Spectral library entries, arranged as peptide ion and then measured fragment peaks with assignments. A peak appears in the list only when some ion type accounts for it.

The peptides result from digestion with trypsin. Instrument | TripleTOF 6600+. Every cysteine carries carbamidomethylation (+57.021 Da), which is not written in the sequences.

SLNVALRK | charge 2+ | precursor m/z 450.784
[173.1281, 9.13] a2
[201.1261, 4.00] b2
[315.1659, 3.08] b3
[386.2398, 1.07] a4
[414.2332, 1.66] b4
[416.2983, 2.24] y3
[442.2719, 1.76] precursor-NH3++
[487.3342, 7.50] y4
[586.4000, 5.83] y5
[683.4210, 2.53] y6-NH3
[700.4459, 15.43] y6
[754.4560, 1.17] b7
[900.5638, 100.00] precursor
Conf.: 0.99

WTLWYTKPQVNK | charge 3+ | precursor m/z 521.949
[147.1126, 70.13] y1
[159.0917, 100.00] imm W
[260.1429, 50.10] a2
[288.1334, 40.08] b2
[489.2702, 60.14] y8++
[516.2652, 40.62] precursor-NH3+++
[585.3384, 50.15] y5
[689.3820, 70.13] y11++
[814.4724, 40.13] y7
[977.5453, 40.08] y8
[1163.6124, 50.10] y9
[1276.7002, 60.72] y10
Conf.: 0.99